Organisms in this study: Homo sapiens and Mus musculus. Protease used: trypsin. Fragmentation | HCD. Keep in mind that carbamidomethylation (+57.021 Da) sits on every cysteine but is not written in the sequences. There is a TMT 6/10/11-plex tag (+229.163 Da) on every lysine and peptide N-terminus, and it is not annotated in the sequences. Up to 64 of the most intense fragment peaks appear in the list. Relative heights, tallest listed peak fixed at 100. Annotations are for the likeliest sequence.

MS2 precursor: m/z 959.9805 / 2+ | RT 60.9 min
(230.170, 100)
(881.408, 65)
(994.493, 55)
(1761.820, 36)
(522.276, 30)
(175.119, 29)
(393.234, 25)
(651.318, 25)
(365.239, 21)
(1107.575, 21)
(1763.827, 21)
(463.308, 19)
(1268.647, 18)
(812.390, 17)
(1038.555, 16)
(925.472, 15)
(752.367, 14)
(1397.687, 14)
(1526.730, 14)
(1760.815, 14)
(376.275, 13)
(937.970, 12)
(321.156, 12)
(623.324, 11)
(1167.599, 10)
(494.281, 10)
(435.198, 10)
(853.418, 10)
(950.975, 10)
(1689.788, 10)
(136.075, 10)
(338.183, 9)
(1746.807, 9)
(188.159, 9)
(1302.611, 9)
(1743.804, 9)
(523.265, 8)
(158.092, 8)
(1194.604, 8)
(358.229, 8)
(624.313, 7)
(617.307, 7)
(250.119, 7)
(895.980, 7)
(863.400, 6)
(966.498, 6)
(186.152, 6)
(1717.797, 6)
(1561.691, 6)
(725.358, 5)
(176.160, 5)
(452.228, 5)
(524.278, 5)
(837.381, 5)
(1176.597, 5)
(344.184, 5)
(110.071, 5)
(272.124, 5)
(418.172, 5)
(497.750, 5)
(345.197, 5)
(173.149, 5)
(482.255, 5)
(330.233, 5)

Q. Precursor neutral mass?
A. Result 1917.946 Da; calc: (m/z − 1.00728) × 2.

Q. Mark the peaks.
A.
m/z 175.119: y1 +R
m/z 338.183: y2 +Y
m/z 452.228: y3 +N
m/z 523.265: y4 +A
m/z 624.313: y5 +T
m/z 725.358: y6 +T
m/z 812.390: y7 +S
m/z 925.472: y8 +I
m/z 1038.555: y9 +L
m/z 1167.599: y10 +E
m/z 1268.647: y11 +T
m/z 1397.687: y12 +E
m/z 1526.730: y13 +E
m/z 393.234: b1 +Y
m/z 522.276: b2 +E
m/z 651.318: b3 +E
m/z 752.367: b4 +T
m/z 881.408: b5 +E
m/z 994.493: b6 +L
m/z 1107.575: b7 +I
m/z 1194.604: b8 +S
m/z 158.092: y1-17
m/z 321.156: y2-17
m/z 435.198: y3-17
m/z 863.400: b5-18
m/z 1176.597: b8-18
m/z 365.239: a1
m/z 494.281: a2
m/z 623.324: a3
m/z 853.418: a5
m/z 966.498: a6
m/z 950.975: precursor-18(2+)
m/z 344.184: internal TEL
m/z 136.075: Y immonium
m/z 230.170: tag ion

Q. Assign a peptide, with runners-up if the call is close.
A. YEETELISTTANYR [firm]

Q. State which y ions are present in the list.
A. y1, y2, y3, y4, y5, y6, y7, y8, y9, y10, y11, y12 and y13.

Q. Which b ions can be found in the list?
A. b1, b2, b3, b4, b5, b6, b7 and b8.

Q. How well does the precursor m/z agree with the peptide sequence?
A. Compared with the calculated m/z (959.9834), the error amounts to -3.0 ppm.

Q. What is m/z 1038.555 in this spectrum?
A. For m/z 1038.555, the assignment is y9: the last 9 residues (LISTTANYR), charge 1+.